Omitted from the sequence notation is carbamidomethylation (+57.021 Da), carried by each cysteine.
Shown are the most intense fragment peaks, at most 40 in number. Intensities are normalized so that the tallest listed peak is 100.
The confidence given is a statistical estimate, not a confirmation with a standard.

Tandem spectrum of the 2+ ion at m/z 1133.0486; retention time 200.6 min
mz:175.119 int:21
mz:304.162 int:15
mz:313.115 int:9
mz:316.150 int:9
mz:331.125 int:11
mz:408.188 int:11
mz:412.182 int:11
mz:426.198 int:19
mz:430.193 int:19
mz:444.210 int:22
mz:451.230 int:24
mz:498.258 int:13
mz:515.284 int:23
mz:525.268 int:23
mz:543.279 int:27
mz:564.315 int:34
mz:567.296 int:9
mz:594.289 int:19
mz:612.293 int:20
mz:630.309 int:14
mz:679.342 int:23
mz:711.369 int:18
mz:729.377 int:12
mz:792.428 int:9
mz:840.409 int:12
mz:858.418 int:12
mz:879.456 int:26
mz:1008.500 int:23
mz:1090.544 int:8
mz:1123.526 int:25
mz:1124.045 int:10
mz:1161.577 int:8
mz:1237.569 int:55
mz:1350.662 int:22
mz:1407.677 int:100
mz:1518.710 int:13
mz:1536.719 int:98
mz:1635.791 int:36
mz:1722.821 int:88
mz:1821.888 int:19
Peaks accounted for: 175.119 y1 | 304.162 y2 | 316.150 int(SEV) | 331.125 int(GGSE) | 426.198 b5-H2O | 444.210 b5 | 451.230 y3 | 515.284 a6 | 525.268 b6-H2O | 543.279 b6 | 564.315 y4 | 630.309 b7 | 679.342 y5 | 711.369 b8-H2O | 729.377 b8 | 792.428 y6 | 840.409 b9-H2O | 858.418 b9 | 879.456 y7 | 1008.500 y8 | 1123.526 y9 | 1124.045 parent-H2O²⁺ | 1237.569 y10 | 1350.662 y11 | 1407.677 y12 | 1518.710 y13-H2O | 1536.719 y13 | 1635.791 y14 | 1722.821 y15 | 1821.888 y16
Matches:
1) LGGSEVSVEGLNDESLDLFER | confident, 99%
Molecular formula: C96H153N25O38 | Theoretical neutral mass: 2264.0808 Da | Precursor error: +0.8 ppm | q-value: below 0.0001 | Precursor neutral mass: 2264.083 Da | Residues the ladder does not order: L1-E5

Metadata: Protein digestion was performed with trypsin. Tandem mass spectra were obtained on Q Exactive by means of HCD fragmentation.